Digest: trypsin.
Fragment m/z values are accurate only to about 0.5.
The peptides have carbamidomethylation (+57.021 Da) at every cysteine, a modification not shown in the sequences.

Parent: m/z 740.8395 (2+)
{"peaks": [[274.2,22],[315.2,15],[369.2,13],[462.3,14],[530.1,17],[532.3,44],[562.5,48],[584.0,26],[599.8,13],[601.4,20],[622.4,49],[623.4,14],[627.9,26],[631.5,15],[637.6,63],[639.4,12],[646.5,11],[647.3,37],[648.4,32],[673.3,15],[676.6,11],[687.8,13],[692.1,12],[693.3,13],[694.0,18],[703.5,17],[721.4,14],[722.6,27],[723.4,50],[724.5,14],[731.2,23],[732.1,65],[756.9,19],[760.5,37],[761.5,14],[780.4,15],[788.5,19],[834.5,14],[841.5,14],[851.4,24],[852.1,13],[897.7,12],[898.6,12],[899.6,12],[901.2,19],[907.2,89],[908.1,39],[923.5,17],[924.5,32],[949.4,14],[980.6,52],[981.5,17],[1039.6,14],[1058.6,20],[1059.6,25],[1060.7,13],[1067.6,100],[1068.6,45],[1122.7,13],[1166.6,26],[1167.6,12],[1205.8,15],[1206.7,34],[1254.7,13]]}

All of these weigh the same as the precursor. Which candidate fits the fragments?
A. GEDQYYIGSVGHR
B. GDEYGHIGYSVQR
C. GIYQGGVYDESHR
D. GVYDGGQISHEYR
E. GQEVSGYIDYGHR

E. Matches among the b and y ions: 2 for A, 0 for B, 1 for C, 0 for D and 15 for E.

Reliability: very high
Marked peaks: 315.2 = b3, 369.2 = y3, 462.3 = y7^2, 532.3 = y4, 584.0 = y10^2, 647.3 = y5, 703.5 = b7-H2O or y12-H2O^2, 721.4 = b7, 732.1 = precursor-H2O^2, 760.5 = y6, 761.5 = y6 13C, 834.5 = b8, 923.5 = y7, 949.4 = b9, 980.6 = y8, 981.5 = y8 13C, 1067.6 = y9, 1068.6 = y9 13C, 1166.6 = y10, 1167.6 = y10 13C